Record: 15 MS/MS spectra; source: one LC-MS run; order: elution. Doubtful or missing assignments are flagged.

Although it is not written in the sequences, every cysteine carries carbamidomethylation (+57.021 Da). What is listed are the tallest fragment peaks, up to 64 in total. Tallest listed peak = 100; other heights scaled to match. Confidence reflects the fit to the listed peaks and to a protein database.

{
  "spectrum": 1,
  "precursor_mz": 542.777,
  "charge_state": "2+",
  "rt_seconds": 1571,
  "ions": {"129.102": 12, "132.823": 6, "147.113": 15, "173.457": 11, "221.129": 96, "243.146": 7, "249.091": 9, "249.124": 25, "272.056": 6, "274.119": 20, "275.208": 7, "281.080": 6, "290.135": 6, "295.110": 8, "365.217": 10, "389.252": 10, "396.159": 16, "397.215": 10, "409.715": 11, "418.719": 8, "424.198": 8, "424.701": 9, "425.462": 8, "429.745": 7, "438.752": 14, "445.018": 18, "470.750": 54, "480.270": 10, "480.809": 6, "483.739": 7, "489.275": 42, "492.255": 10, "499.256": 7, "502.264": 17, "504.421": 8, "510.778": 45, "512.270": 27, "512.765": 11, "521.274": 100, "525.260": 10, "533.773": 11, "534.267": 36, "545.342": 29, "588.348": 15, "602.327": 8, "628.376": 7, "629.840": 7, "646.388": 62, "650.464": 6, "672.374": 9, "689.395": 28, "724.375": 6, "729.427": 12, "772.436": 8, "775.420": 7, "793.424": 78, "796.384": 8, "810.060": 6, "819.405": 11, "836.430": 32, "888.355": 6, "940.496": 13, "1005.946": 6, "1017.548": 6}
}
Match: unknown
Precursor neutral mass: 1083.539 Da

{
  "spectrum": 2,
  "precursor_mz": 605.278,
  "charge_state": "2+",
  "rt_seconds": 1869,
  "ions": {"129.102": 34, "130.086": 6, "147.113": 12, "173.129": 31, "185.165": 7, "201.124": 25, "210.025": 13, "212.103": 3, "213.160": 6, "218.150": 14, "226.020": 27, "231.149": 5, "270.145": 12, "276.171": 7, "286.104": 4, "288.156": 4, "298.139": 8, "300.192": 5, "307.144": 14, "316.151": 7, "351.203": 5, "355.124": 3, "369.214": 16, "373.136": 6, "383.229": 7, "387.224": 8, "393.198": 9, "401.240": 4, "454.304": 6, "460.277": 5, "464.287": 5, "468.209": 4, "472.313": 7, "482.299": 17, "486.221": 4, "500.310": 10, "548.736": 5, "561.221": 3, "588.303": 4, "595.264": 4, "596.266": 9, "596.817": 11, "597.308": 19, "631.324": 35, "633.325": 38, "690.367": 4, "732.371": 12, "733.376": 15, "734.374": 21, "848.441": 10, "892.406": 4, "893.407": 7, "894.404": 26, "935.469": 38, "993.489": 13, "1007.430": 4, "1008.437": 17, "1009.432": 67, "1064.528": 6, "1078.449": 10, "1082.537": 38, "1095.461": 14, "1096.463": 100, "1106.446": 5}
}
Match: ISDCTPNLCK isolated at M+2 [0.99]
Protein: Dihydroxy-acid dehydratase (ilvD, Q3ZXH9)
Protein positions: 297-306
Precursor neutral mass: 1208.541 Da (M+2 peak)
Stretches of unproven order: I1-S2, P6-L8
Assignments: {"129.102": "y1-H2O", "130.086": "y1-NH3", "147.113": "y1", "173.129": "a2", "201.124": "b2", "288.156": "a3", "298.139": "b3-H2O", "307.144": "y2", "316.151": "b3", "631.324": "y5", "732.371": "y6", "733.376": "y6 M+1", "734.374": "y6 M+2", "892.406": "y7", "893.407": "y7 M+1", "894.404": "y7 M+2", "1007.430": "y8", "1008.437": "y8 M+1", "1009.432": "y8 M+2"}

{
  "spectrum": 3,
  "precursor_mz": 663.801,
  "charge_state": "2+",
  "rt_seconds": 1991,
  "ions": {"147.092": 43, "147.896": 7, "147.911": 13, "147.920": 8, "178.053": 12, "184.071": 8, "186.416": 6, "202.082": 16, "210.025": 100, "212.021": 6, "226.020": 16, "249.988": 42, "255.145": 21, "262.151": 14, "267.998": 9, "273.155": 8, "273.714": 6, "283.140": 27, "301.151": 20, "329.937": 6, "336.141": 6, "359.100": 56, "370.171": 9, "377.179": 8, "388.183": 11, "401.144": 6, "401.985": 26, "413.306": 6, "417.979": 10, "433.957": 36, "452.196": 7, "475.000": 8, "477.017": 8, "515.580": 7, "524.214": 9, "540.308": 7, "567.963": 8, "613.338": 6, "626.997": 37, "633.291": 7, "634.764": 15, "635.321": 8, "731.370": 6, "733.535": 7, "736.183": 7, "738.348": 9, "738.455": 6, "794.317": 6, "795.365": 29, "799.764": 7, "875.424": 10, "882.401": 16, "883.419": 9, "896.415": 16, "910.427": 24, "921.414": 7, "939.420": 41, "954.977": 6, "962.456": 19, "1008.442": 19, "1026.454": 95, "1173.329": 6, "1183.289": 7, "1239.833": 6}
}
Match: (carb)-GTVSGSGTIM(ox)DSR [0.80]
Precursor neutral mass: 1325.587 Da
Assignments: {"184.071": "b2-H2O", "202.082": "b2", "262.151": "y2", "273.155": "a3", "283.140": "b3-H2O", "301.151": "b3", "370.171": "b4-H2O", "377.179": "y3", "388.183": "b4", "524.214": "y4", "731.370": "y7-CH4SO", "738.348": "y6", "795.365": "y7", "875.424": "y9-CH4SO", "882.401": "y8", "921.414": "y9-H2O", "939.420": "y9", "962.456": "y10-CH4SO", "1008.442": "y10-H2O", "1026.454": "y10"}

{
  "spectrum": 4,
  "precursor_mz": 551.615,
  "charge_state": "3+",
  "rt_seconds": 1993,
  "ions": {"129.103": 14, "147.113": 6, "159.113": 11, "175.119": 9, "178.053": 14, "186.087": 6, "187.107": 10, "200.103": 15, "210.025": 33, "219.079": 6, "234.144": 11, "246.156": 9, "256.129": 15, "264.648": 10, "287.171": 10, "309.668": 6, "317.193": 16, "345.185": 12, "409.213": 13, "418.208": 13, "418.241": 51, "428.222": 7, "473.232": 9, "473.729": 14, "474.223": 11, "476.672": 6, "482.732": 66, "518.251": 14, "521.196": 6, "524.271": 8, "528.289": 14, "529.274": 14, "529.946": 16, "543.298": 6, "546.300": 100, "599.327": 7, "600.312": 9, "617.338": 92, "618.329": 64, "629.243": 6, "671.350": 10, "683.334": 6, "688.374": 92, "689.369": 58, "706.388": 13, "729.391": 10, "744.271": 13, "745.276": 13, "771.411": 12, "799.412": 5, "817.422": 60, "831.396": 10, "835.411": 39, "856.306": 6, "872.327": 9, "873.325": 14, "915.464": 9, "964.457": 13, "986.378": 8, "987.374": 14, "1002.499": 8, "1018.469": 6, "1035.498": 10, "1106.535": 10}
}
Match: KGTPYAAQM(ox)AAQTAAR isolated at M+1 [0.99]
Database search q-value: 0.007
Protein: Small ribosomal subunit protein uS11 (rpsK, Q3ZZP8)
Protein positions: 58-73
Precursor neutral mass: 1651.823 Da (M+1 peak)
Stretches of unproven order: K1-T3, P4-A6
Assignments: {"175.119": "y1", "200.103": "internal AQ", "219.079": "internal M(ox)A", "246.156": "y2", "256.129": "internal GTP", "264.648": "y5-H2O 2+", "287.171": "b3", "309.668": "b6 2+", "317.193": "y3", "345.185": "b7 2+", "409.213": "b8 2+", "418.208": "y8 2+", "418.241": "y4", "473.232": "y9-H2O 2+", "473.729": "b9-H2O 2+", "474.223": "b9-NH3 2+", "482.732": "b9 2+", "518.251": "b10 2+", "528.289": "y5-H2O", "529.274": "b5-H2O", "529.946": "precursor-CH4SO 3+", "546.300": "y5", "599.327": "y6-H2O", "600.312": "b6-H2O", "617.338": "y6", "618.329": "b6", "671.350": "b7-H2O", "683.334": "y13 2+", "688.374": "y7", "689.369": "b7", "771.411": "y8-CH4SO", "799.412": "b8-H2O", "817.422": "b8", "835.411": "y8", "964.457": "b9", "1018.469": "b10-NH3", "1035.498": "b10", "1106.535": "b11"}

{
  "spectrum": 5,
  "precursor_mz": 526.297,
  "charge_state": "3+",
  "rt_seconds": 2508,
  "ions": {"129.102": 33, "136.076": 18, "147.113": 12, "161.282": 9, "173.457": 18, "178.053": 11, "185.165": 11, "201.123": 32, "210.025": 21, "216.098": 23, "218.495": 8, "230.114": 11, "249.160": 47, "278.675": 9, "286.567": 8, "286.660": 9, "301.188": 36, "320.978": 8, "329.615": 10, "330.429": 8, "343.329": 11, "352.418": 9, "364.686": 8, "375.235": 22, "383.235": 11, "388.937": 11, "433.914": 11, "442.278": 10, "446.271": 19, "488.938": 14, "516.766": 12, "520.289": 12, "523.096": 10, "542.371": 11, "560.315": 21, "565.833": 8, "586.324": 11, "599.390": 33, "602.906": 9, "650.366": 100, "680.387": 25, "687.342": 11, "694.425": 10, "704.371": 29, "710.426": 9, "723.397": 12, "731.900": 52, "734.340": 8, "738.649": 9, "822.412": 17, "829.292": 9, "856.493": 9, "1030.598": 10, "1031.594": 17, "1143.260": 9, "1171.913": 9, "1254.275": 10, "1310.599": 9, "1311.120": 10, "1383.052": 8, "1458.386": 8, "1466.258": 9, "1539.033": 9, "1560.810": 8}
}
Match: IYKDSIEQGLKPGK isolated at M+1 [0.99]
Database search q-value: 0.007
Protein: Ketol-acid reductoisomerase (NADP(+)) (ilvC, Q3ZXI2)
Protein positions: 89-102
Precursor neutral mass: 1575.869 Da (M+1 peak)
Stretches of unproven order: D4-I6, E7-Q8, L10-K11, P12-G13
Assignments: {"129.102": "y1-H2O", "136.076": "immonium Y", "147.113": "y1", "249.160": "a2", "301.188": "y3", "433.914": "y12 3+", "520.289": "precursor-NH3 3+", "542.371": "y5", "586.324": "y11 2+", "599.390": "y6", "650.366": "y12 2+", "710.426": "y7-NH3", "723.397": "y13-NH3 2+", "731.900": "y13 2+", "856.493": "y8"}

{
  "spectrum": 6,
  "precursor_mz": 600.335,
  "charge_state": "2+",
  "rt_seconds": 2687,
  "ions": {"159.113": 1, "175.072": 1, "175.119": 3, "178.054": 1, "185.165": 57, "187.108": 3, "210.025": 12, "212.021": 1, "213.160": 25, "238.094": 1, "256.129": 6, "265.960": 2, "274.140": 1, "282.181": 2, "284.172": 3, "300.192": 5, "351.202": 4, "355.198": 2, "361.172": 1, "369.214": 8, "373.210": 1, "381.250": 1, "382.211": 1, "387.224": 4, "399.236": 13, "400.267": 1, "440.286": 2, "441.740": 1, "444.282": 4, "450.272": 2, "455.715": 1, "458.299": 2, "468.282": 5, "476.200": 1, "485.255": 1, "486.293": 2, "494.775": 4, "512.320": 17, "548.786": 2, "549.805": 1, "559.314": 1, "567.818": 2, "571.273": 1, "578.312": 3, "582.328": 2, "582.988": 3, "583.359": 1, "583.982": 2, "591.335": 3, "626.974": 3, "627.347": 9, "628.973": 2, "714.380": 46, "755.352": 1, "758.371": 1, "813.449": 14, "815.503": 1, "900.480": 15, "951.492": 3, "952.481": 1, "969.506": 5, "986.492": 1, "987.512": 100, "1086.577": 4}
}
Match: not identified
Precursor neutral mass: 1198.655 Da

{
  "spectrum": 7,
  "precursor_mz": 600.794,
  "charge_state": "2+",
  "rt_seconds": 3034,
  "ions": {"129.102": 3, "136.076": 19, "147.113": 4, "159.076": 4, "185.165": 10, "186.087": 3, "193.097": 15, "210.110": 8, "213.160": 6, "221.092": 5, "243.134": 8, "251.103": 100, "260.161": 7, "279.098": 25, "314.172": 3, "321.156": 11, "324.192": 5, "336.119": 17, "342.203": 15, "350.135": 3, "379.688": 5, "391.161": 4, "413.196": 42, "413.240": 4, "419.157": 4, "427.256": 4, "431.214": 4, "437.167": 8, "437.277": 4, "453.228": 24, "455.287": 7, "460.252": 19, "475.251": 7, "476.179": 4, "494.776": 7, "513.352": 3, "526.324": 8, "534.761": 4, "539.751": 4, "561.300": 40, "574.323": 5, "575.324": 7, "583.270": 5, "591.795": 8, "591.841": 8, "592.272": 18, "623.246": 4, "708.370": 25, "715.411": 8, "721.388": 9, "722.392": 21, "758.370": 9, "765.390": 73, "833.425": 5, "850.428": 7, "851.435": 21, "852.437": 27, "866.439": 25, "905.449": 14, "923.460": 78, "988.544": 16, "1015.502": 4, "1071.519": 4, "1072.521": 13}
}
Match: GAGYEFVDNVK isolated at M+2 [0.90]
Protein: Elongation factor G (fusA, Q3ZZM6)
Protein positions: 519-529
Precursor neutral mass: 1199.573 Da (M+2 peak)
Stretches of unproven order: G1-G3, D8-V10
Assignments: {"129.102": "y1-H2O", "136.076": "immonium Y", "147.113": "y1", "186.087": "b3", "475.251": "y4", "574.323": "y5", "575.324": "y5 M+1", "721.388": "y6", "722.392": "y6 M+1", "850.428": "y7", "851.435": "y7 M+1", "852.437": "y7 M+2"}

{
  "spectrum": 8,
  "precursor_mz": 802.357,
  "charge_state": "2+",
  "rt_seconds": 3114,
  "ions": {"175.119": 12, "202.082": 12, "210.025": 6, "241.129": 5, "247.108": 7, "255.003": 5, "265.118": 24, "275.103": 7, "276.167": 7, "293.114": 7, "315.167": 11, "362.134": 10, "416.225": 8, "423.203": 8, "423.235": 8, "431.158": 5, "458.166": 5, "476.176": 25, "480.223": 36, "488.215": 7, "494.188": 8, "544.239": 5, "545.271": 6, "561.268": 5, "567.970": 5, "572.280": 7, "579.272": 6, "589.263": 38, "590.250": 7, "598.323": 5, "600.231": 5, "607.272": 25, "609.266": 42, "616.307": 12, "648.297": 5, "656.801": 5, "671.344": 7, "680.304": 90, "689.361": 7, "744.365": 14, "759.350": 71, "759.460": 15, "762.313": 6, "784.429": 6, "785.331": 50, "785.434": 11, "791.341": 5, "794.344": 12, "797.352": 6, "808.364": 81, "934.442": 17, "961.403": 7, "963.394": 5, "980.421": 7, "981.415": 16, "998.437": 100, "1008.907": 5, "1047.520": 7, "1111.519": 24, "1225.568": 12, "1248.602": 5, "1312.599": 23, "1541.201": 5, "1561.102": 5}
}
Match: EYSNLWQAEGM(ox)TR isolated at M+3 [0.90]
Protein: Phospho-2-dehydro-3-deoxyheptonate aldolase (aroF, A0A916NUH4)
Protein positions: 74-86
Precursor neutral mass: 1602.699 Da (M+3 peak)
Stretches of unproven order: E1-Y2, S3-N4
Assignments: {"175.119": "y1", "202.082": "internal SN", "265.118": "a2", "275.103": "b2-H2O", "276.167": "y2", "293.114": "b2", "315.167": "internal SNL", "362.134": "b3-H2O", "416.225": "y4-CH4SO", "423.203": "y3", "476.176": "b4-H2O", "480.223": "y4", "494.188": "b4", "545.271": "y5-CH4SO", "589.263": "b5-H2O", "590.250": "b5-NH3", "607.272": "b5", "609.266": "y5", "616.307": "y6-CH4SO", "680.304": "y6", "744.365": "y7-CH4SO", "791.341": "y7-NH3", "808.364": "y7"}

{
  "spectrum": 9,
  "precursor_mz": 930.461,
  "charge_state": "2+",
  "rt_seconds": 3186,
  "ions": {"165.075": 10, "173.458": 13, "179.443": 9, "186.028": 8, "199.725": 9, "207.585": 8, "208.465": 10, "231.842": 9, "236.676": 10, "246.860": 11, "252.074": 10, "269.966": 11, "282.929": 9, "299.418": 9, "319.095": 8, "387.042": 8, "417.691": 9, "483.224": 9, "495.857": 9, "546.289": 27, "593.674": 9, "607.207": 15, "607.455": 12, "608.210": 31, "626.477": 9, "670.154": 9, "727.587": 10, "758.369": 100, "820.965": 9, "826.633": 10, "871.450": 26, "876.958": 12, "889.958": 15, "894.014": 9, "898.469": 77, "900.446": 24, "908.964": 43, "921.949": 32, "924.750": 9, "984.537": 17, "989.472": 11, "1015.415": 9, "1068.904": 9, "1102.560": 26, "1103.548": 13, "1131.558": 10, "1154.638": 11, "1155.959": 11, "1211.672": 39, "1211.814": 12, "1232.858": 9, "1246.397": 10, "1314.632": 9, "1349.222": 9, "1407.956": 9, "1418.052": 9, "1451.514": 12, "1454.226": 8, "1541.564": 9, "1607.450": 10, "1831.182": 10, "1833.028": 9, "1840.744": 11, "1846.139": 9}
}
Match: (carb)-QDM(ox)SKGGIIIPDAAQEK [0.40]
Precursor neutral mass: 1858.907 Da
Assignments: {"483.224": "internal PDAAQ", "546.289": "y5", "758.369": "y7", "871.450": "y8", "898.469": "precursor-CH4SO 2+", "921.949": "precursor-NH3 2+", "984.537": "y9", "989.472": "b9", "1102.560": "b10", "1154.638": "y11", "1211.672": "y12", "1314.632": "b12"}

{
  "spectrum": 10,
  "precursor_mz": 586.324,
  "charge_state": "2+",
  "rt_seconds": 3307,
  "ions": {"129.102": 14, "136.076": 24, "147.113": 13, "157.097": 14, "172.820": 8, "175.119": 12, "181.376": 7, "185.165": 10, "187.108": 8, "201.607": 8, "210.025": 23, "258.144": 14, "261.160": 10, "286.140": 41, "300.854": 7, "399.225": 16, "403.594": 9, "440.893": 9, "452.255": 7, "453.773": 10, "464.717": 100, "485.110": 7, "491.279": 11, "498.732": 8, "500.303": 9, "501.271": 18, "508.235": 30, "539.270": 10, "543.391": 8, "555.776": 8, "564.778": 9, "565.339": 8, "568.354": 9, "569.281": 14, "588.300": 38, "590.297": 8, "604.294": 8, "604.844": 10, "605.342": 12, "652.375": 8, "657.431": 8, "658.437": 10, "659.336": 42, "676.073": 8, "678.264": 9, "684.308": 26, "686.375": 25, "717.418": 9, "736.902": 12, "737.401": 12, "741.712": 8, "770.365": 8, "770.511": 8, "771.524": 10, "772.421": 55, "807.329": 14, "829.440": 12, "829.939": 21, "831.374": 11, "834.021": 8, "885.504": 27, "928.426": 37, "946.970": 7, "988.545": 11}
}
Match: DGLILAPGTGEK isolated at M+1 [0.90]
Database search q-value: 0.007
Protein: Transcriptional regulator MraZ (mraZ, Q3Z9L2)
Protein positions: 28-39
Precursor neutral mass: 1170.633 Da (M+1 peak)
Stretches of unproven order: D1-L3, P7-E11
Assignments: {"129.102": "y1-H2O", "147.113": "y1", "258.144": "a3", "286.140": "b3", "399.225": "b4", "565.339": "b6-H2O", "588.300": "y6", "659.336": "y7", "772.421": "y8", "885.504": "y9"}

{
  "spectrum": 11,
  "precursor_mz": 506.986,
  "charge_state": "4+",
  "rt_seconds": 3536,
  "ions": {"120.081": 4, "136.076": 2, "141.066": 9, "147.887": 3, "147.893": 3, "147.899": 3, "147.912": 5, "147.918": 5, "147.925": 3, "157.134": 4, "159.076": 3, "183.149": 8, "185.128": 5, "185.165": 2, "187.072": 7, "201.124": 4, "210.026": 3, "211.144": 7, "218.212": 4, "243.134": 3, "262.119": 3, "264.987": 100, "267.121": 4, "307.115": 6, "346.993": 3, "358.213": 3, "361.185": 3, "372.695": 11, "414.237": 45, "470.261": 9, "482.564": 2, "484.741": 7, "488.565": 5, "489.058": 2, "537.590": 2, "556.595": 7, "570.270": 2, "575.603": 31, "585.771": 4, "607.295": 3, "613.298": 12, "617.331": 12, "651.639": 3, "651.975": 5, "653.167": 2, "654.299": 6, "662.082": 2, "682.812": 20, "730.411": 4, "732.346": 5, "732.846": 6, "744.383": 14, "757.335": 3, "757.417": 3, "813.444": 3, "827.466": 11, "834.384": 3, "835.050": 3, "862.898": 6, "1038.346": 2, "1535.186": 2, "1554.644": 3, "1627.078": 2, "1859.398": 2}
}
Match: ADIGGFVGHSDSHPQCLAR isolated at M+1 [0.90]
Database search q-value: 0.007
Protein: Fructose-1,6-bisphosphate aldolase/phosphatase (fbp, A0A916NZ79)
Protein positions: 10-28
Precursor neutral mass: 2023.915 Da (M+1 peak)
Stretches of unproven order: S10-D11, S12-H13, P14-R19
Assignments: {"120.081": "immonium F", "159.076": "a2", "187.072": "b2", "262.119": "internal GGF", "361.185": "internal GGFV", "372.695": "y6 2+", "484.741": "y8 2+", "488.565": "y13 3+", "537.590": "y14 3+", "556.595": "y15 3+", "570.270": "internal PQCLA", "575.603": "y16 3+", "585.771": "y10 2+", "613.298": "y17 3+", "651.639": "y18 3+", "651.975": "y18 3+ M+1", "654.299": "y11 2+", "682.812": "y12 2+", "732.346": "y13 2+", "732.846": "y13 2+ M+1", "744.383": "y6", "834.384": "y15 2+", "862.898": "y16 2+"}

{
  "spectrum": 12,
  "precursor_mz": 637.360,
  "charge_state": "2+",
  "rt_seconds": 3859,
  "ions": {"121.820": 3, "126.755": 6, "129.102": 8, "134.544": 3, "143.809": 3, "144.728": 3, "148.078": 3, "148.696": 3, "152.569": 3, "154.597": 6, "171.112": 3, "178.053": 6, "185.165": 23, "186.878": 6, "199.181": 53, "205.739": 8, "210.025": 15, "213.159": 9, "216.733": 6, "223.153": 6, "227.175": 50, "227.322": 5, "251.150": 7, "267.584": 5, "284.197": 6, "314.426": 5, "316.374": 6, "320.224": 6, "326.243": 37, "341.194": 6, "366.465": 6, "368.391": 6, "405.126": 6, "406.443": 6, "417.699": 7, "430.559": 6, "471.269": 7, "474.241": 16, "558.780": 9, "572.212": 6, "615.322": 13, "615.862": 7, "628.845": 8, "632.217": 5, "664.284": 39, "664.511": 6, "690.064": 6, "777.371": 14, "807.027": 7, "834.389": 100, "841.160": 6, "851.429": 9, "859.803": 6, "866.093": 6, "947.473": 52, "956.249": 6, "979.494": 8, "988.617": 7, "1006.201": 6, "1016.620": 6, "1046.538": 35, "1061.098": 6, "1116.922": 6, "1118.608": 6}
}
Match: LIVIGLGQCGSR isolated at M+1 [0.90]
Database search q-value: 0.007
Protein: Tubulin-like protein CetZ (cetZ, A0A916NUN7)
Protein positions: 3-14
Precursor neutral mass: 1272.705 Da (M+1 peak)
Stretches of unproven order: G7-R12
Assignments: {"171.112": "internal IG", "185.165": "internal IV-CO", "199.181": "a2", "213.159": "internal IV", "227.175": "b2", "284.197": "internal IGL", "326.243": "b3", "417.699": "y8 2+", "474.241": "y9 2+", "664.284": "y6", "777.371": "y7", "834.389": "y8", "947.473": "y9", "1046.538": "y10"}

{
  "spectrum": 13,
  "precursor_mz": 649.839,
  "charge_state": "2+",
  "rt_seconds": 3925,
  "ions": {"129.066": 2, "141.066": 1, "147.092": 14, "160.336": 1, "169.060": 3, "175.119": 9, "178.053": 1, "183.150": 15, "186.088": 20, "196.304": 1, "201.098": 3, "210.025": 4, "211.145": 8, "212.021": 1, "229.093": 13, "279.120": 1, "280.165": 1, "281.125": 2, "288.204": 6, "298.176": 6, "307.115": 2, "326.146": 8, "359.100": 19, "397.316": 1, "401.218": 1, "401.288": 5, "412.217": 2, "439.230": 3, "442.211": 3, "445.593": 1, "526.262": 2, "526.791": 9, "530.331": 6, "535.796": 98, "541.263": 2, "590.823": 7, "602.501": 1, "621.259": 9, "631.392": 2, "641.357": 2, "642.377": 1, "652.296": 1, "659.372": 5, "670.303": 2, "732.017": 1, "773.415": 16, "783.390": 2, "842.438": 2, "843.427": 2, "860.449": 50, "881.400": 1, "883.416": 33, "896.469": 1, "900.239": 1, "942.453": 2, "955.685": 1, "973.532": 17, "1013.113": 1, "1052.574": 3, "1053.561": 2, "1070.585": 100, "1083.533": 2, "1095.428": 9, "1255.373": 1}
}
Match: (carb)-GQPLSNEELIR [0.85]
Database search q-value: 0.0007
Protein: Rubrerythrin diiron-binding domain-containing protein (cbdbA113, A0A916KLN1)
Protein positions: 14-24
Precursor neutral mass: 1297.663 Da
Stretches of unproven order: G1-Q2
Assignments: {"175.119": "y1", "183.150": "internal PL-CO", "201.098": "a2", "211.145": "internal PL", "229.093": "b2", "280.165": "internal PLS-H2O", "288.204": "y2", "298.176": "internal PLS", "326.146": "b3", "401.288": "y3", "412.217": "internal PLSN", "439.230": "b4", "526.262": "b5", "526.791": "y9-H2O 2+", "530.331": "y4", "535.796": "y9 2+", "541.263": "internal PLSNE", "590.823": "y10-H2O 2+", "641.357": "y5-H2O", "659.372": "y5", "670.303": "internal PLSNEE", "773.415": "y6", "842.438": "y7-H2O", "843.427": "y7-NH3", "860.449": "y7", "973.532": "y8", "1052.574": "y9-H2O", "1053.561": "y9-NH3", "1070.585": "y9"}

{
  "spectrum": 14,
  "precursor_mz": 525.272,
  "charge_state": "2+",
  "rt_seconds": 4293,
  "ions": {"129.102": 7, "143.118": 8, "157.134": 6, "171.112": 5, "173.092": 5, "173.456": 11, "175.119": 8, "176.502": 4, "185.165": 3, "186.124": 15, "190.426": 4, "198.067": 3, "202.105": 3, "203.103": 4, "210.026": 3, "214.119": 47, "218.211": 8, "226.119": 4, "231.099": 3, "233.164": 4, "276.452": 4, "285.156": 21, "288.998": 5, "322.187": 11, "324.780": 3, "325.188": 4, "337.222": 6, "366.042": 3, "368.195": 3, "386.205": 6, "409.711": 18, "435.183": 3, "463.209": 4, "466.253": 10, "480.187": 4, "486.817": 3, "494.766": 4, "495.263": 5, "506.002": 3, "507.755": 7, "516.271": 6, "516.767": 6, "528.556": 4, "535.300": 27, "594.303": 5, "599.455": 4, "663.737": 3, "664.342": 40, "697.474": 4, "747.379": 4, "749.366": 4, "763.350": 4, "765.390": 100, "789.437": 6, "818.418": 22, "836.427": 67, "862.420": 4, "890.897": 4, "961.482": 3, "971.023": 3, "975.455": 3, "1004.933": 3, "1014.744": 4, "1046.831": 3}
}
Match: (carb)-GLATENVFR [0.80]
Precursor neutral mass: 1048.529 Da
Assignments: {"173.092": "internal AT", "175.119": "y1", "186.124": "a2", "203.103": "internal TE-CO", "214.119": "b2", "231.099": "internal TE", "285.156": "b3", "322.187": "y2", "368.195": "b4-H2O", "386.205": "b4", "409.711": "y7-H2O 2+", "466.253": "y8-H2O 2+", "516.271": "precursor-H2O 2+", "535.300": "y4", "664.342": "y5", "747.379": "y6-H2O", "765.390": "y6", "818.418": "y7-H2O", "836.427": "y7"}

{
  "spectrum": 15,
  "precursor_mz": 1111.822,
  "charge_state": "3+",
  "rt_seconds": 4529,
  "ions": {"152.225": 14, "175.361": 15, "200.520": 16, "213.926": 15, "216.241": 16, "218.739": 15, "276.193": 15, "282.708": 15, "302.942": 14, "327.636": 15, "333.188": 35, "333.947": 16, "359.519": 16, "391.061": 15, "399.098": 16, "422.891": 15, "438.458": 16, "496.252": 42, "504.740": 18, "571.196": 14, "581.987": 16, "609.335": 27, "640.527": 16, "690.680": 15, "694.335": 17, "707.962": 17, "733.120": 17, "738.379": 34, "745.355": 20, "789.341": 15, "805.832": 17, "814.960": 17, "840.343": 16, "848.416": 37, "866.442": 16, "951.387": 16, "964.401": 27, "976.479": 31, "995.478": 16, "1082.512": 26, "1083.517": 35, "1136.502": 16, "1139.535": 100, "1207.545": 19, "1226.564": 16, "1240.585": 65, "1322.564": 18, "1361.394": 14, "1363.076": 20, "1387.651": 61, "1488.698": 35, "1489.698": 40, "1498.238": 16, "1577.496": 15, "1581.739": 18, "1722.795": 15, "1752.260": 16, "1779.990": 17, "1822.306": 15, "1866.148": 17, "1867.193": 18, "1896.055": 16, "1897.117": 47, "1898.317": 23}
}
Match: AYQDKEIQCADCGASFTFTGSEQELYASR isolated at M+1 [0.99]
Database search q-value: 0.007
Protein: Zinc-binding protein (cbdbB26, A0A916KMY3)
Protein positions: 2-30
Precursor neutral mass: 3332.444 Da (M+1 peak)
Stretches of unproven order: A1-I7, C12-A14, S15-F16, A27-R29
Assignments: {"333.188": "y3", "496.252": "y4", "609.335": "y5", "694.335": "y12 2+", "738.379": "y6", "805.832": "b14 2+", "840.343": "b15-H2O 2+", "848.416": "b7", "866.442": "y7", "964.401": "b17-H2O 2+", "976.479": "b8", "995.478": "y8", "1082.512": "y9", "1083.517": "y9 M+1", "1136.502": "b9", "1139.535": "y10", "1207.545": "b10", "1240.585": "y11", "1322.564": "b11", "1387.651": "y12", "1488.698": "y13", "1489.698": "y13 M+1", "1722.795": "y15"}

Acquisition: This one is from Dehalococcoides mccartyi CBDB1. Experimental condition: strain: CBDB1; material: cells; medium: carbonate-buffered synthetic medium with acetate, hydrogen and 1,2,3-trichlorobenzene. Proteolysis was carried out with trypsin.